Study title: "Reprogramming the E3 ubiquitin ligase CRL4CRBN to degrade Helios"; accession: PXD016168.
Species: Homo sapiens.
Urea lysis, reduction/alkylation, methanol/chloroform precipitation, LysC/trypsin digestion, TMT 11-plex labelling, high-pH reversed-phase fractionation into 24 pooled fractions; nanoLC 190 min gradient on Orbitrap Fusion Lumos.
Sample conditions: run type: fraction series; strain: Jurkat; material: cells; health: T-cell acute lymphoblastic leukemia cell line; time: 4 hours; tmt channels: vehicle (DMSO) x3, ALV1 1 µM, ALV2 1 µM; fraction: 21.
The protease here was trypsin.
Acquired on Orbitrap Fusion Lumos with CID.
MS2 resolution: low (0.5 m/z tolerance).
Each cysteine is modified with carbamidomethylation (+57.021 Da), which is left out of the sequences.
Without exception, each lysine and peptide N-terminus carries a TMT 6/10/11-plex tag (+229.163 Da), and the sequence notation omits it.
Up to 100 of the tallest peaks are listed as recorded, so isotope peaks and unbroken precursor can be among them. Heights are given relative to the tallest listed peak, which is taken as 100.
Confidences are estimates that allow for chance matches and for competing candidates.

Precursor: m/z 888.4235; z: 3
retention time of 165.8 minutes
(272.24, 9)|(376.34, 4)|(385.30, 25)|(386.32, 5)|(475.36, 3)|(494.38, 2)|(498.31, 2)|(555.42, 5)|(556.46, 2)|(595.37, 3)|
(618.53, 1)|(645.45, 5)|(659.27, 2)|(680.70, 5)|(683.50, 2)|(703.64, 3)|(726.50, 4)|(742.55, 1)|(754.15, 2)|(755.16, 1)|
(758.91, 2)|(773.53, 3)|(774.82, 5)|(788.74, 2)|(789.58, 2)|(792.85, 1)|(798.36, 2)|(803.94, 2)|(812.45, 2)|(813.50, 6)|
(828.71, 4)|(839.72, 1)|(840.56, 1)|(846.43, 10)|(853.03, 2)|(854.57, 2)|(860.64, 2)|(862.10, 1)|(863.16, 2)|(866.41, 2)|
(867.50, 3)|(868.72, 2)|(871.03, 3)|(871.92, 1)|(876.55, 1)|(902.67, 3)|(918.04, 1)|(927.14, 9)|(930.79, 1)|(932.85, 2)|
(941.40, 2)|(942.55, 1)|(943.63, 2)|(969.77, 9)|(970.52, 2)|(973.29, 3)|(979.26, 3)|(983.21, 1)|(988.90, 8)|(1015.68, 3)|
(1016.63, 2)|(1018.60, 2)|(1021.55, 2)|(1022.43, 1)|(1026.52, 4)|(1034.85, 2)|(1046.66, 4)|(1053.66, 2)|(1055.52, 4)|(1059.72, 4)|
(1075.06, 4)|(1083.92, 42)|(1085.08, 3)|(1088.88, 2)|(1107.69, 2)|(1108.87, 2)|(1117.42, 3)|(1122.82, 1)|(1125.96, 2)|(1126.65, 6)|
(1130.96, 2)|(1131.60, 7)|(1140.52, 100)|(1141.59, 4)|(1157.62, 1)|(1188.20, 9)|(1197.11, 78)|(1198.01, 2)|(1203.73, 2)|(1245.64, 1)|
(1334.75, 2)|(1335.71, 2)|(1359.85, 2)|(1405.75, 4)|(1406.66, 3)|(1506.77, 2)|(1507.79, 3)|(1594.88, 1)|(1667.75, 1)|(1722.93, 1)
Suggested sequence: TYTMGTGFDMATSEEEQGIIPR
Est. probability: 0.99
Elemental formula: C111[13C]4H180N27[15N]O40S2 | Calculated monoisotopic mass: 2662.2458 Da | Backbone bonds with an ion: 11 of 21 | Source protein: Kinesin-like protein KIF21B (KIF21B, O75037) | Location: 94-115
Fragment annotation:
  272.24 y_2
  385.30 y_3
  555.42 y_5
  683.50 y_6
  812.45 y_7
  969.77 y_18++
  595.37 b_3
  726.50 b_4
  1334.75 b_10
  1405.75 b_11
  1506.77 b_12
  1083.92 b_18++
  386.32 y_3 iso1
  556.46 y_5 iso1
  1335.71 b_10 iso1
  1406.66 b_11 iso1